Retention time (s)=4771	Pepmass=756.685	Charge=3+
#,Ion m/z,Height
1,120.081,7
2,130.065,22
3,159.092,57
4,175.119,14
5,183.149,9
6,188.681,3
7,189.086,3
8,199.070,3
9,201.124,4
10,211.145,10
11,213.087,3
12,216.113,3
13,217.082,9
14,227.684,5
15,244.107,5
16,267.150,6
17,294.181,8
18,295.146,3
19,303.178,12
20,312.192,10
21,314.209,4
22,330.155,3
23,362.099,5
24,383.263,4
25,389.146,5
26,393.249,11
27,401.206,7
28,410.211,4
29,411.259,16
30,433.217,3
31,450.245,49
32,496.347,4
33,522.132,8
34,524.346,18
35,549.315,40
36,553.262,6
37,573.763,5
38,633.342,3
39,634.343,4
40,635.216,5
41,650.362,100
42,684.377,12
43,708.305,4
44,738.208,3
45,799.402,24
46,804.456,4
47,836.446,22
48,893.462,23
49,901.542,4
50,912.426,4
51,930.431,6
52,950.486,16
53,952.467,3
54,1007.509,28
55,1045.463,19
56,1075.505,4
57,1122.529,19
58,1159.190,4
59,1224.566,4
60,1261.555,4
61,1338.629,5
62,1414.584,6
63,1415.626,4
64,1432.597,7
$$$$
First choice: PLTVLC(cam)DMDTDGGGWTVFQR
Posterior probability: 99%
Calculated mass: 2267.0351 Da; Backbone bonds with an ion: 18 of 19; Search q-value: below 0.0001; Order not fixed by the main ion series: P1-L2
Annotated peaks: 650.36 is y5, 159.09 is imm. W, 450.25 is y3, 549.32 is y4, 1007.51 is y9, 799.40 is b7, 893.46 is y7, 836.45 is y6, 1122.53 is y10, 1045.46 is b9, 524.35 is b5, 950.49 is y8, 411.26 is b4, 175.12 is y1, 303.18 is y2, 684.38 is b6, 393.25 is b4-H2O, 312.19 is b3, 211.15 is b2, 217.08 is int(DT), 183.15 is a2, 294.18 is b3-H2O, 522.13 is int(C(cam)DMD), 120.08 is imm. F, 1432.60 is b14, 1414.58 is b14-H2O, 553.26 is y10-NH3^2, 930.43 is b8, 244.11 is int(GW), 362.10 is int(DMD), 1261.56 is b11, 201.12 is int(TV), 496.35 is a5, 383.26 is a4, 410.21 is y6-NH3^2, 314.21 is int(LTV), 912.43 is b8-H2O, 189.09 is int(DT-CO), 199.07 is int(DT-H2O), 633.34 is y5-NH3, 216.11 is int(GW-CO), 433.22 is y3-NH3

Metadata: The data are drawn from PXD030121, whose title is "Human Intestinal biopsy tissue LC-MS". The sample was taken from Homo sapiens. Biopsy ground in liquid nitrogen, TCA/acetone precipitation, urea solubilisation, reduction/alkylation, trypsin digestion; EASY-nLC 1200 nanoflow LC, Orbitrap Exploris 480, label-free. Experimental condition: material: colon biopsy tissue; clinical group: severe ulcerative colitis; treatment: none (no infliximab history). Digestion was done with trypsin. Instrument = Orbitrap Exploris 480; fragmentation = HCD.